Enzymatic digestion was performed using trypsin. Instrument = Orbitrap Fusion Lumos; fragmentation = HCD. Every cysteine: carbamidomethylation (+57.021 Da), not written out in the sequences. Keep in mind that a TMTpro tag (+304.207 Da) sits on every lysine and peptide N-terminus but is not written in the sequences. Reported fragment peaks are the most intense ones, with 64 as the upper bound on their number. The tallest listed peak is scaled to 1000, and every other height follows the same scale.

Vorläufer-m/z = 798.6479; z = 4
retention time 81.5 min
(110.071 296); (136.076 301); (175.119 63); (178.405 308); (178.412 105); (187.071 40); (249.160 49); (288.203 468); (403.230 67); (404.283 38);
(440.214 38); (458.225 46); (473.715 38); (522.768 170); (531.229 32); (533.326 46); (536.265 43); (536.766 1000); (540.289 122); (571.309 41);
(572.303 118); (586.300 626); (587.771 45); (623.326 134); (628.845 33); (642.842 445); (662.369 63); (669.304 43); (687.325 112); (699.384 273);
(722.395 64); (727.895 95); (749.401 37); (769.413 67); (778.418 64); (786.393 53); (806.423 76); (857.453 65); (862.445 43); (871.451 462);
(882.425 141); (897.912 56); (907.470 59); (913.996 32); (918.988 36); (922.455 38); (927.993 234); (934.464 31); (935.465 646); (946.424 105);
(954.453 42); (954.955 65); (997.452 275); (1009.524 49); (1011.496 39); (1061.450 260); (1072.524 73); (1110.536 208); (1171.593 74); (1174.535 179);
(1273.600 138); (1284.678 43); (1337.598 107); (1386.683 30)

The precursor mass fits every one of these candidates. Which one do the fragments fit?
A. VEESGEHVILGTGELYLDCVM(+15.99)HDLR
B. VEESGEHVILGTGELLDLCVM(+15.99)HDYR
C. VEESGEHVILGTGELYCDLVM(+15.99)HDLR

The answer is A. b and y ions that find a matching peak: 34 for A, 22 for B and 30 for C.

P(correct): 0.99
Fragment annotation: [(536.766, "b7++"), (935.465, "b6"), (586.300, "b8++"), (288.203, "y2"), (871.451, "b14++"), (642.842, "b9++"), (136.076, "Imm-Y"), (110.071, "Imm-H"), (997.452, "y8-CH4SO"), (699.384, "b10++"), (1061.450, "y8"), (927.993, "b15++"), (1110.536, "y9-CH4SO"), (1174.535, "y9"), (882.425, "y7-CH4SO"), (1273.600, "y10-CH4SO"), (623.326, "y5-CH4SO"), (540.289, "y4"), (687.325, "y5"), (1337.598, "y10"), (946.424, "y7"), (727.895, "b11++"), (806.423, "b5"), (1171.593, "b8"), (1072.524, "b7"), (769.413, "b12-H2O++"), (403.230, "y3"), (954.955, "y16++ M+1"), (722.395, "y6-CH4SO"), (778.418, "b12++"), (175.119, "y1"), (662.369, "b3"), (907.470, "a6"), (897.912, "y15++"), (786.393, "y6"), (1009.524, "b16++"), (533.326, "b2"), (587.771, "y9++"), (1284.678, "b9"), (669.304, "y10++"), (862.445, "b14-H2O++"), (954.453, "y16++"), (187.071, "int GE"), (473.715, "y7++"), (404.283, "b1"), (922.455, "y16-CH4SO++"), (749.401, "b4"), (918.988, "b15-H2O++"), (531.229, "y8++"), (1386.683, "y11-CH4SO")]